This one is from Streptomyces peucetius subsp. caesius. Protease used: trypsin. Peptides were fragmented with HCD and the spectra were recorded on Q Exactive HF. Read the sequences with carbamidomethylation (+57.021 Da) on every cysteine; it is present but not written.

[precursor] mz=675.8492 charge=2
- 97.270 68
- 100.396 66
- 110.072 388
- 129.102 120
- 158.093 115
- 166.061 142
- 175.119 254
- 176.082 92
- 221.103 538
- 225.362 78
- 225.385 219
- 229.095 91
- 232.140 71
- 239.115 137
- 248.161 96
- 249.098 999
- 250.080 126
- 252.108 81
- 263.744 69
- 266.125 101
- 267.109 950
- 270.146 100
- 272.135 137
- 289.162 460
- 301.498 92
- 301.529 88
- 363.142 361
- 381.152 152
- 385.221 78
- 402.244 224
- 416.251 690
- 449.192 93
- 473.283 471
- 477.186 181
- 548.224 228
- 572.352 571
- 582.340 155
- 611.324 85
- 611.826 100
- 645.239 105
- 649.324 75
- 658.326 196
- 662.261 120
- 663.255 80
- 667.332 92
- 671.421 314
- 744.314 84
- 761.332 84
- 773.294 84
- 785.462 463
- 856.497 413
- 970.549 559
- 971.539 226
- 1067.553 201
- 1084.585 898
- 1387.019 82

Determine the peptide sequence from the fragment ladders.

With m/z 675.8492 and charge 2+, the precursor has a neutral mass of 1349.684 Da.

y-ion ladder, read starting at the C-terminus, from H2O plus a proton (19.018):
y1 175.119: +156.101 = R
y2 232.140: +57.021 = G
y3 289.162: +57.022 = G
y4 402.244: +113.082 = L/I
y5 473.283: +71.039 = A
y6 572.352: +99.069 = V
y7 671.421: +99.069 = V
y8 785.462: +114.041 = N
y9 856.497: +71.035 = A
y10 970.549: +114.052 = N
y11 1084.585: +114.036 = N
From the last y ion up to MH+: 266.11 = a gap consistent with E + H

The b-ion series, read from the N-terminus, with a start of 1.007 (one proton):
b2 267.109: +266.102 = a gap consistent with E + H
b3 381.152: +114.043 = N

Result: <gap 266.102>NNANVVALGGR, incomplete where a mass is shown. Any L could be I.

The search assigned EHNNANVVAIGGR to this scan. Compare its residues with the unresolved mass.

EH weighs 266.102, for the gap of 266.102.
Calculated mass 1349.680 Da; observed 1349.684 Da.

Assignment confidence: firm, 99%
Assigned peaks:
mz,ion
110.07,Imm-H
158.09,y1-17
175.12,y1
229.10,internal NN
232.14,y2
239.12,a2
249.10,b2-18
252.11,internal HN
267.11,b2
272.14,y3-17
289.16,y3
363.14,b3-18
381.15,b3
385.22,y4-17
402.24,y4
473.28,y5
477.19,b4-18
548.22,b5-18
572.35,y6
611.32,y12^2
611.83,y12^2 M+1
662.26,b6-18
663.26,b6-17
667.33,precursor-17^2
671.42,y7
761.33,b7-18
785.46,y8
856.50,y9
970.55,y10
1067.55,y11-17
1084.59,y11